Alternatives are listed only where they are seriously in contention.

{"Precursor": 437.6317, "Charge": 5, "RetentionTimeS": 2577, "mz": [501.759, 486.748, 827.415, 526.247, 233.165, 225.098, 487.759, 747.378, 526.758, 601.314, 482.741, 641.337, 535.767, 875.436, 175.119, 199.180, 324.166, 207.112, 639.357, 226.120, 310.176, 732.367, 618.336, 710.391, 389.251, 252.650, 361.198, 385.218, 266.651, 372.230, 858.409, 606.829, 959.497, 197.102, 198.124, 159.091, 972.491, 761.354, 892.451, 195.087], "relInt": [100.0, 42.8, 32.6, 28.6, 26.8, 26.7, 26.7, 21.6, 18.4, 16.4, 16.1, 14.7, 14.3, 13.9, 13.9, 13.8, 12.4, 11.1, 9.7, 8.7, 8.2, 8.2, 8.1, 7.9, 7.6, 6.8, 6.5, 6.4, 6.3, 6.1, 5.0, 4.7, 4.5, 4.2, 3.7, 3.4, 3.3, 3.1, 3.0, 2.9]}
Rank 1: LREFEGRGGPLPQEEKWR
Match confidence: probable, 90%
Also possible: n/a
Mods: none
Chemical formula: C97H150N30O28
Calculated monoisotopic mass: 2183.1236 Da
Precursor error: -0.7 ppm
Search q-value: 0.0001
Protein: pre-mRNA 3' end processing protein WDR33 (Wdr33, Q8K4P0)
Residues: 1022-1039
Organism: Mus musculus
Peak assignments: 175.119 y1, 361.198 y2, 618.336 y4, 747.378 y5, 875.436 y6, 972.491 y7, 486.748 y7(2+), 732.367 b6, 501.759 b9(2+), 606.829 b11(2+), 601.314 y4-NH3, 858.409 y6-NH3, 198.124 int. PQ-CO, 226.120 int. PQ, 159.091 imm(W)

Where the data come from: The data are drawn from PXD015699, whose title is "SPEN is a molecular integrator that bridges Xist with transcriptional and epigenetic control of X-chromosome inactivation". The sample analysed here came from Mus musculus. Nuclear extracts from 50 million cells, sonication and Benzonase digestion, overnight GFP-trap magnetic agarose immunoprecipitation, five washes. Recorded for this sample: material: nuclear extract; extract: GFP-trap immunoprecipitate. The proteins underwent trypsin digestion. For these measurements the instrument was Q Exactive HF-X and fragmentation was done by HCD.